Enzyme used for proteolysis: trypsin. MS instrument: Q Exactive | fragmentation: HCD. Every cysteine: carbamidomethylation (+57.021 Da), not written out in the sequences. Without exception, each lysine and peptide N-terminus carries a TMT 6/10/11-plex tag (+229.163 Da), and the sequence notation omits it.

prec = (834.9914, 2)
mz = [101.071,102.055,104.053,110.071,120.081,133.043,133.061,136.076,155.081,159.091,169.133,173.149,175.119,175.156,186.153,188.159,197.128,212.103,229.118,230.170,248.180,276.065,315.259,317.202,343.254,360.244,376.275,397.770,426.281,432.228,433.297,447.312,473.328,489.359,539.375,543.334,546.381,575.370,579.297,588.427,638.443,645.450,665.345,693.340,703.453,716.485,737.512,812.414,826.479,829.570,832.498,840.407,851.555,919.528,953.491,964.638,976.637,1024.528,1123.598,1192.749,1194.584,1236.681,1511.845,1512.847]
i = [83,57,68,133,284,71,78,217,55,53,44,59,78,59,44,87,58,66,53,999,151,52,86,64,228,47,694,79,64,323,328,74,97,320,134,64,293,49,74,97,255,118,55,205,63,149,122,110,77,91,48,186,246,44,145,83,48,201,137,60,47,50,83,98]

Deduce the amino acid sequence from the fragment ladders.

Neutral mass 1667.968 Da (precursor m/z 834.9914, 2+).

The y-ion series, read from the C-terminus, with a start of 19.018 (water plus a proton):
y1 376.275: +357.257 = K(+229.16)
y2 433.297: +57.022 = G
y3 546.381: +113.084 = L/I
y4 645.450: +99.069 = V
y5 716.485: +71.035 = A
y6 829.570: +113.085 = L/I
y7 976.637: +147.067 = F
Gap from the last y ion to MH+: 692.34 = residues not identified by this step

Start at 1.007 (a proton) and follow the b series from the N-terminus:
b1 317.202: +316.195 = S with the terminal +229.16
b2 432.228: +115.026 = D
b3 579.297: +147.069 = F
b4 693.340: +114.043 = N
b5 840.407: +147.067 = F
b6 953.491: +113.084 = L/I
b7 1024.528: +71.037 = A
b8 1123.598: +99.070 = V
b9 1236.681: +113.083 = L/I
Last b -> MH+ - H2O (whole peptide): 414.28 = a gap that could be G + K(+229.16)

For the matched peptide, SDFNFLAVLGK, the calculated mass is 1667.965 Da. The steps do not tell L from I, so the letters chosen there are not shown by the ladders.

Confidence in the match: 0.99
Peaks accounted for: 120.081 is F immonium | 230.170 is whole tag | 317.202 is b1 | 376.275 is y1 | 432.228 is b2 | 433.297 is y2 | 546.381 is y3 | 579.297 is b3 | 645.450 is y4 | 665.345 is a4 | 693.340 is b4 | 716.485 is y5 | 812.414 is a5 | 826.479 is precursor-NH3++ | 829.570 is y6 | 840.407 is b5 | 953.491 is b6 | 976.637 is y7 | 1024.528 is b7 | 1123.598 is b8 | 1236.681 is b9